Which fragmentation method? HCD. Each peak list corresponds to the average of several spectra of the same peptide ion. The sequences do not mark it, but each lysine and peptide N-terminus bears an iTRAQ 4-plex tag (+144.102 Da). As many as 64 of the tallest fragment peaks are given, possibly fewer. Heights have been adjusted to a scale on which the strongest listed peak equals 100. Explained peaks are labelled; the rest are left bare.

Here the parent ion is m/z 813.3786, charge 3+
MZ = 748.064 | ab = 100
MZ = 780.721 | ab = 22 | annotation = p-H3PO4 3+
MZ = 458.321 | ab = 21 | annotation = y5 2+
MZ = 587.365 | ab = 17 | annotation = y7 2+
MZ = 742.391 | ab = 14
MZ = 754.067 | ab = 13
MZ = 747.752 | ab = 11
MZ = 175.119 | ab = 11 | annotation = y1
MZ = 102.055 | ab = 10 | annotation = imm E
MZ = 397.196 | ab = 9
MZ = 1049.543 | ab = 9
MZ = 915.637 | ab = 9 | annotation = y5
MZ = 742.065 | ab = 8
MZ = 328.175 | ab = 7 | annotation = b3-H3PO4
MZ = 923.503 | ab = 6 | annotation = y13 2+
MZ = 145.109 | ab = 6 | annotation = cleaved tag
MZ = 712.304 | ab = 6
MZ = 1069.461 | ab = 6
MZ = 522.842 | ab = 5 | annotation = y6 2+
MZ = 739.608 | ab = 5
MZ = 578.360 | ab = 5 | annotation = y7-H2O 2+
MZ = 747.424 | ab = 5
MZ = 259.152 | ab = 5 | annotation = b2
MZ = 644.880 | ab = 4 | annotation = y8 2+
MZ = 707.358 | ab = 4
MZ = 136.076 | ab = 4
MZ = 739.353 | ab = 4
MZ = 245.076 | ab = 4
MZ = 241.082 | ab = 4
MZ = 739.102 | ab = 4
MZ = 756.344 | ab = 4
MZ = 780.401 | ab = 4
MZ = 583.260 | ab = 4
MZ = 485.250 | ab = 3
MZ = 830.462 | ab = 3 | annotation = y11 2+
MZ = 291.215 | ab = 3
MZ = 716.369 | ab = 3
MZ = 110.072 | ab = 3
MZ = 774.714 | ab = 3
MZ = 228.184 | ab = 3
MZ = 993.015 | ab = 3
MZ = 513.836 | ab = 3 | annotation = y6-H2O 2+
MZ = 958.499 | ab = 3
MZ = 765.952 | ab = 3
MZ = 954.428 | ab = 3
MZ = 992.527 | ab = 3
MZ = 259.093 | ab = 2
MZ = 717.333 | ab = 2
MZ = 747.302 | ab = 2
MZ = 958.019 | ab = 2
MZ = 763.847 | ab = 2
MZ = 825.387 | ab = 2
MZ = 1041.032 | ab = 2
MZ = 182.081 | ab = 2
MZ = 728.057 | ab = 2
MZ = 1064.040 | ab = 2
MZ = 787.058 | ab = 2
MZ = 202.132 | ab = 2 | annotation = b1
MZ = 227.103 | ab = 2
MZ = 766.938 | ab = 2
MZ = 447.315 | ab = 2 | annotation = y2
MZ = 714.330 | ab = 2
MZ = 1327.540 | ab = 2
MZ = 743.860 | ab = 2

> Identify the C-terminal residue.
The residue is arginine (R).

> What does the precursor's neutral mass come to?
Evaluating 3 × (m/z − 1.00728) gives 2437.114 Da.

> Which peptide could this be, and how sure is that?
GGS(ph)S(ph)GEELEDEEPVKKR, confident

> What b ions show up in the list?
b1 and b2.

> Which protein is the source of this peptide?
Hepatoma-derived growth factor-related protein 2 (Hdgfl2, Q3UMU9), residues 364 to 380.